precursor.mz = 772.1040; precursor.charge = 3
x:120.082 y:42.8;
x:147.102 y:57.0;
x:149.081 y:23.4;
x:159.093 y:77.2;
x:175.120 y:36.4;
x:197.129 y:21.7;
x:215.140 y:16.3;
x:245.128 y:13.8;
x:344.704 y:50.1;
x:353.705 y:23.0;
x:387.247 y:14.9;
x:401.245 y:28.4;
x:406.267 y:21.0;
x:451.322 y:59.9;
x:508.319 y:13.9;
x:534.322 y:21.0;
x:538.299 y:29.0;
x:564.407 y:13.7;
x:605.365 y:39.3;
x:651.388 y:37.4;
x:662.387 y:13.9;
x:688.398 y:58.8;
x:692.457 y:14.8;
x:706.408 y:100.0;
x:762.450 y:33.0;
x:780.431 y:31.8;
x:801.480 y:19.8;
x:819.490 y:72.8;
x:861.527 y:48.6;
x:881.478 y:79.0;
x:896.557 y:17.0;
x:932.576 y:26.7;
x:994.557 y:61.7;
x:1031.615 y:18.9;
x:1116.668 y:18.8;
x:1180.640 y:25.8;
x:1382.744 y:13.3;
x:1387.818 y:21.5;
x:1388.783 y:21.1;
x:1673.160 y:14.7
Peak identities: 159.09 is W immonium | 175.12 is y1+ | 197.13 is TL-H2O internal | 215.14 is TL internal | 245.13 is y2-NH3+ | 406.27 is b1+ | 534.32 is b2+ | 538.30 is y4+ | 605.37 is b3+ | 651.39 is y5+ | 688.40 is b4-H2O+ | 706.41 is b4+ | 780.43 is y6+ | 801.48 is b5-H2O+ | 819.49 is b5+ | 881.48 is y7+ | 932.58 is b6+ | 994.56 is y8+ | 1116.67 is b8-H2O+ | 1180.64 is y9+ | 1382.74 is y11+
Hits: {"(tmtpro)-TQATLLTTWLTELYLSR": 0.99}
Mods: a TMTpro tag on the N-terminus; Calculated mass: 2313.2905 Da; Precursor mass error: -0.1 ppm; Explained intensity: 61%; Cleavages seen: 13 of 16; Source protein: Vacuolar protein sorting-associated protein 18 homolog (Vps18, Q8R307); Neutral mass: 2313.290 Da

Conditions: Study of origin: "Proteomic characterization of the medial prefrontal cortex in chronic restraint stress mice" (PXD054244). Source species: Mus musculus. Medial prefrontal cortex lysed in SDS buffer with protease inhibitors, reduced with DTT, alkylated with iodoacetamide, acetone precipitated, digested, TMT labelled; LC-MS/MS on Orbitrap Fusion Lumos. Recorded for this sample: material: medial prefrontal cortex. The digestion used trypsin. What were the spectra measured on? Orbitrap Fusion Lumos.